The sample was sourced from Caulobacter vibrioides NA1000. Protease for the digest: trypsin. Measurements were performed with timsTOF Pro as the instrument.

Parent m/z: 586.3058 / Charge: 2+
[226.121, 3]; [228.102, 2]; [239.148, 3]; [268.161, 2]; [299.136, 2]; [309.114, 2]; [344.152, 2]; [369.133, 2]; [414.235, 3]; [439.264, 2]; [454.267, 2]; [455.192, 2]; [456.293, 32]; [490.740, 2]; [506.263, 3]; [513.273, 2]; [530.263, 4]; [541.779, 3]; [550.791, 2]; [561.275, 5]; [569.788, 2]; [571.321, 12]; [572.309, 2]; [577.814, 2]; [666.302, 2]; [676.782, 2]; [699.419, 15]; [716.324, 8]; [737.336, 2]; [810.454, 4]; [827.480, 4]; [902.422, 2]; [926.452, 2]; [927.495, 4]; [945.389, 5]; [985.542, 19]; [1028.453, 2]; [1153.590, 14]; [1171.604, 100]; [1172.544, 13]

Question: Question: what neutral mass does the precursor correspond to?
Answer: Evaluating 2 × (m/z − 1.00728) gives 1170.597 Da.

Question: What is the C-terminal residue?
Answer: R, that is, arginine.

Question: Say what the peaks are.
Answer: 1171.60: precursor | 456.29: y4 | 985.54: y9 | 699.42: y6 | 571.32: y5 | 716.32: b7 | 827.48: y7 | 810.45: y7-NH3 | 414.24: y7(2+) | 541.78: y10-H2O(2+) | 550.79: y10(2+) | 490.74: b10-NH3(2+) | 454.27: internal KDPI | 439.26: y4-NH3 | 455.19: b5-H2O | 926.45: b9

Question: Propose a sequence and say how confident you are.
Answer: ADGTQKDPIAR
Confidence: secure

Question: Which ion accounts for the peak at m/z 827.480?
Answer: m/z: 827.480 | Ion: y7 | Description: the last 7 residues (QKDPIAR), charge 1+

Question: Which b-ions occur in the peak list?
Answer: b7 and b9.